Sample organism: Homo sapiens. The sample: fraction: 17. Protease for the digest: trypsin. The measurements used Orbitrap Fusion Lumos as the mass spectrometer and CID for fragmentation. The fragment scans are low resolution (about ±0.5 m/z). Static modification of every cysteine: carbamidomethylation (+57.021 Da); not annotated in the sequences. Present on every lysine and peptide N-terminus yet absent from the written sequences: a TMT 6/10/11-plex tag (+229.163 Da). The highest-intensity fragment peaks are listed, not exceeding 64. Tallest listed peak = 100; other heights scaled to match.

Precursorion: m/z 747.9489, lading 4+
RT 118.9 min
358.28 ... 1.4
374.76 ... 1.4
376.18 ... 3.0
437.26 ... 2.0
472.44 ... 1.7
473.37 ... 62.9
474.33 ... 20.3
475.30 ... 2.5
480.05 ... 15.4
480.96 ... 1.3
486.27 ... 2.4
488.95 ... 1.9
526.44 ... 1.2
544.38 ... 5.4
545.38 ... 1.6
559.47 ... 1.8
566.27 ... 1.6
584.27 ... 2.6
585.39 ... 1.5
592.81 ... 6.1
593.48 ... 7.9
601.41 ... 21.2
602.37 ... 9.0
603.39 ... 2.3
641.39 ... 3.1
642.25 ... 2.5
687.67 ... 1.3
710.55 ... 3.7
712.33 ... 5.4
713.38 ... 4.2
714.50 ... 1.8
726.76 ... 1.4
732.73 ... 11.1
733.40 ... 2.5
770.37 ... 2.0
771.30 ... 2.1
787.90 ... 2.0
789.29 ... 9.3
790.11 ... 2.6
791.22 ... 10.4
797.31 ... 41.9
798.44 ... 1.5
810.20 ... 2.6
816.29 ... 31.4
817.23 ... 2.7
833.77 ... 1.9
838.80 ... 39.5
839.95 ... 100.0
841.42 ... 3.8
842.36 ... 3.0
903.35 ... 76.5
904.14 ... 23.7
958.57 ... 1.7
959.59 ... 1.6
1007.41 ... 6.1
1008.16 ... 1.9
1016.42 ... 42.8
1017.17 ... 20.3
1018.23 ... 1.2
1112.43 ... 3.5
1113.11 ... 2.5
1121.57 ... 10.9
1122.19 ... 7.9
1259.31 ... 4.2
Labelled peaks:
376.18,y(1)
473.37,y(2)
474.33,y(2) iso1
480.05,y(7)²⁺
544.38,y(3)
545.38,y(3) iso1
601.41,y(4)
602.37,y(4) iso1
732.73,b(9)²⁺
789.29,b(10)²⁺
838.80,b(11)²⁺
903.35,b(12)²⁺
1016.42,b(14)²⁺
1121.57,b(16)²⁺
Best hit: APIPQKQEILVEPEPLFGAPK (confident, 99%)
Formula: C132[13C]12H233N28[15N]3O36
Calculated monoisotopic mass: 2987.7668 Da
Error: -0.1 ppm
Share of listed intensity explained: 49%
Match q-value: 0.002
Protein match: UBX domain-containing protein 7 (UBXN7, O94888)
Species: Homo sapiens
Neutral mass: 2987.766 Da
Order not fixed by the main ion series: A1-I9, P13-E14, P15-L16